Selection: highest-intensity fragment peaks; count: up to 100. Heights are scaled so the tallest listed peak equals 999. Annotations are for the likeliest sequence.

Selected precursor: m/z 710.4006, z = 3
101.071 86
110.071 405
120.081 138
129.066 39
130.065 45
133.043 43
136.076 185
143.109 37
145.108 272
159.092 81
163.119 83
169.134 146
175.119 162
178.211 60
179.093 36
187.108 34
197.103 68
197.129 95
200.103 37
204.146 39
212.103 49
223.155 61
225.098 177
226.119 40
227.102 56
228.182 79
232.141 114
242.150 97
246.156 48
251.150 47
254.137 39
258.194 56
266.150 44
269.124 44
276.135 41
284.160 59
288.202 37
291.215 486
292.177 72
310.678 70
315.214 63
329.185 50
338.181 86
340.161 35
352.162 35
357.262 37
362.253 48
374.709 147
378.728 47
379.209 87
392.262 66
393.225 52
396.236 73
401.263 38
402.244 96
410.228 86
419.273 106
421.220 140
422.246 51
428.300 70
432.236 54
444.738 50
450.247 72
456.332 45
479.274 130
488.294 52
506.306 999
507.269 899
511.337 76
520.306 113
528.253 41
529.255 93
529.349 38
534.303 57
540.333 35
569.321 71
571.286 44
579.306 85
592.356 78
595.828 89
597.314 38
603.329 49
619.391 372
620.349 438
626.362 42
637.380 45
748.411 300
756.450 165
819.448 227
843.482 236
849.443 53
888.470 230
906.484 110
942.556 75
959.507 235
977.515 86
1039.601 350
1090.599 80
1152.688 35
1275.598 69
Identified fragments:
y1	291.215
y2	419.273
y3	506.306
y4	619.391
y5	756.450
y5^2	378.728
y6	843.482
y6^2	422.246
y7	942.556
y8	1039.601
y8^2	520.306
y9	1152.688
b1	232.141
b2	379.209
b3	507.269
b4	620.349
b5	748.411
b6	819.448
b7	906.484
b8	977.515
b9	1090.599
y2-18	401.263
y2-17	402.244
y3-18	488.294
b4-17	603.329
b7-18	888.470
b8-18	959.507
a1	204.146
a3	479.274
a4	592.356
int(PV-28)	169.134
int(VS)	187.108
int(SH-28)	197.103
int(PV)	197.129
int(QA)	200.103
int(HI-28)	223.155
int(SH)	225.098
int(QI)	242.150
int(HI)	251.150
int(PVS-18)	266.150
int(FQ)	276.135
int(PVS)	284.160
int(ISQ)	329.185
int(SHI)	338.181
int(PVSH)	421.220
int(PVSHI)	534.303
immonium Q	101.071
immonium H	110.071
immonium F	120.081
intact tag	145.108
Match: (itraq4)-SFQIQASALPVSHISQK(itraq4) (prob. 99%)
Mods: an iTRAQ 4-plex tag on the N-terminus and an iTRAQ 4-plex tag on K17
Precursor error: -4.0 ppm
Bond coverage: 16 of 16
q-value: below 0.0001
Observed mass: 2128.180 Da

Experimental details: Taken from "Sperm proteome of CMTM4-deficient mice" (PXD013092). Sample from Mus musculus. Sample conditions: material: sperm; itraq mix: Cmtm4 knockout and wild type. The proteins were cleaved with trypsin. The peptides were measured on Q Exactive.